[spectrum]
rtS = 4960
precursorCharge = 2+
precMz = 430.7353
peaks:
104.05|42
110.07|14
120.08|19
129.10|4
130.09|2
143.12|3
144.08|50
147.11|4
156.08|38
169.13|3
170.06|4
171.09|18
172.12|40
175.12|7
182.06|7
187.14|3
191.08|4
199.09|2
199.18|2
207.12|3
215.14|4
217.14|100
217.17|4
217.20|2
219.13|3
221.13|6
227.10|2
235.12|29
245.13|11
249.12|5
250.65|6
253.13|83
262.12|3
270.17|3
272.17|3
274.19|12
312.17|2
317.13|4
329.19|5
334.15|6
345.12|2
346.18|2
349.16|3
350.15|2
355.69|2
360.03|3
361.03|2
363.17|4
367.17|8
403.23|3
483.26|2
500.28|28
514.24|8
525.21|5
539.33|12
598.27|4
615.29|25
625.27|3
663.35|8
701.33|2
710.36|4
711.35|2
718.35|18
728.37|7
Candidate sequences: {"SSFPLPGR": "85%", "anything else": "15%"}
Modifications: none | Molecular formula: C39H61N11O11 | From protein: NF-kappa-B inhibitor-interacting Ras-like protein 1 (NKIRAS1, Q9NYS0) | Location: 175-182 | Observed mass: 859.456 Da | Stretches of unproven order: S1-F3, P4-L5, P6-G7
Peak annotations: F immonium at 120.08; y(5) at 539.33; y(1) at 175.12; y(3) at 329.19; y(5)^2+ at 270.17; y(3)-NH3 at 312.17

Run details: This one is from Homo sapiens. Recorded for this sample: material: brain tissue; clinical group: idiopathic Parkinson's disease. Digestion of the proteins employed trypsin. MS/MS on Q Exactive HF, fragmentation by HCD.